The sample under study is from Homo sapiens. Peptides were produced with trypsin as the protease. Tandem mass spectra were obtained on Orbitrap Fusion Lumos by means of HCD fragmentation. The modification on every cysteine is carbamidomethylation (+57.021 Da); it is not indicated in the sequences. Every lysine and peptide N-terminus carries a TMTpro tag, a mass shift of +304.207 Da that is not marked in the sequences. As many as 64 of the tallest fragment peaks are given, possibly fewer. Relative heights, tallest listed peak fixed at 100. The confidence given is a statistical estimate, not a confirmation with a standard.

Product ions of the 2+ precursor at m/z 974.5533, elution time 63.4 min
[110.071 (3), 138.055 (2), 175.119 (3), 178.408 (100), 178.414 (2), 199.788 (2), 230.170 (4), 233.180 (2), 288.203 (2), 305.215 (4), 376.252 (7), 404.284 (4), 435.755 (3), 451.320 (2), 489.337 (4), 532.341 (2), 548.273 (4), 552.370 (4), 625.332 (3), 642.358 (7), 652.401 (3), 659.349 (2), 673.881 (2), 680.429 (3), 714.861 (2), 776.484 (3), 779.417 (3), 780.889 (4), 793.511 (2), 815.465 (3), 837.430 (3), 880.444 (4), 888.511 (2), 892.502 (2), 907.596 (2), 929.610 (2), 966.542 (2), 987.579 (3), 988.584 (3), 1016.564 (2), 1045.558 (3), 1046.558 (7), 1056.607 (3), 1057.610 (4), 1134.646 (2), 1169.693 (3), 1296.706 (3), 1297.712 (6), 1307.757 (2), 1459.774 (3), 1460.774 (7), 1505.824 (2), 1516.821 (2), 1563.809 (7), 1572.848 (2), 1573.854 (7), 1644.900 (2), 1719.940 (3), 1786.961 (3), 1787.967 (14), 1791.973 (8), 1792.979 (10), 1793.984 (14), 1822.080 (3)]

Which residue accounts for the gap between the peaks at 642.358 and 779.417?
The separation is 137.059, consistent with histidine (H) at residue mass 137.059.

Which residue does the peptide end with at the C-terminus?
It is arginine (R).

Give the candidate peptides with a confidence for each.
1. ALYYLQIHPQELR (0.99)

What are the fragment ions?
110.071 imm(H)
175.119 y1
288.203 y2
305.215 intact tag
376.252 b1
489.337 b2
625.332 y5-NH3
642.358 y5
652.401 b3
779.417 y6
815.465 b4
892.502 y7
1056.607 b6
1169.693 b7
1296.706 y10
1459.774 y11
1572.848 y12

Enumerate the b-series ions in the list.
b1, b2, b3, b4, b6 and b7.

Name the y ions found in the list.
y1, y2, y5, y6, y7, y10, y11 and y12.

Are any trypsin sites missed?
No.